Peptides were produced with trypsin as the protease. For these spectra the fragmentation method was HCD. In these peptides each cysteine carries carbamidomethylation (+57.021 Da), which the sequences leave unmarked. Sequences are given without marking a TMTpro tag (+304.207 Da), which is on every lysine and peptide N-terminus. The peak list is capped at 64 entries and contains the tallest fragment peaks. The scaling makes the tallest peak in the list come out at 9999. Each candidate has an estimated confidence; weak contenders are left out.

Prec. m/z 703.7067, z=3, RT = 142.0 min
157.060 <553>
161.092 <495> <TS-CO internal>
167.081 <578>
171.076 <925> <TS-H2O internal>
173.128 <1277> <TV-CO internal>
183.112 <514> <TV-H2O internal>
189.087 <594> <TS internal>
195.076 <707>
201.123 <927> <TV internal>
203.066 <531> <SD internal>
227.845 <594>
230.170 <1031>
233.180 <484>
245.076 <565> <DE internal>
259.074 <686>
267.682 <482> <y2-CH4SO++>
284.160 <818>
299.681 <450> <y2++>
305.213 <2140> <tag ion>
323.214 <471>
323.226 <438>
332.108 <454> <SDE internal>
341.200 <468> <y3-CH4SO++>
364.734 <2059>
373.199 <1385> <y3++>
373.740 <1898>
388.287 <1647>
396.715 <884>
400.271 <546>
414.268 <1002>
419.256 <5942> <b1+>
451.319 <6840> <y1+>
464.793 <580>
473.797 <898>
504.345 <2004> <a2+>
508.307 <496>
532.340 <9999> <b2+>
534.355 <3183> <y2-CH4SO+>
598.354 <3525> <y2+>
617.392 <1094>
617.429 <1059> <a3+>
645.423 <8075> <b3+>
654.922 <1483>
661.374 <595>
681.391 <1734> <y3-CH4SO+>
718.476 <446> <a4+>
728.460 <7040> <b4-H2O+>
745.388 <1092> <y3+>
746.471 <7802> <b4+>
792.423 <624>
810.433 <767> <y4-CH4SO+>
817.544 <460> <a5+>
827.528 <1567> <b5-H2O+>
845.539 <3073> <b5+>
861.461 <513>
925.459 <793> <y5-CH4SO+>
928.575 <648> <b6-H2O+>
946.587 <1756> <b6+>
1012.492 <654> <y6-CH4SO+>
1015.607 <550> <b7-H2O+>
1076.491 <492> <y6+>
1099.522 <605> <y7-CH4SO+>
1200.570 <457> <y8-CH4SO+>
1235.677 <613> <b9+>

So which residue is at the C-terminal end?
That is lysine (K).

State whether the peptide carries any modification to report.
Yes, the peptide is modified: oxidation on M11 and oxidation on M12.

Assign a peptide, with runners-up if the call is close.
NLLTVTSSDEM[Oxidation]M[Oxidation]K
P(correct): 99%

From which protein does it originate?
DNA-dependent protein kinase catalytic subunit (PRKDC, P78527), residues 869 to 881.

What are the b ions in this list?
b1, b2, b3, b4, b5, b6 and b9.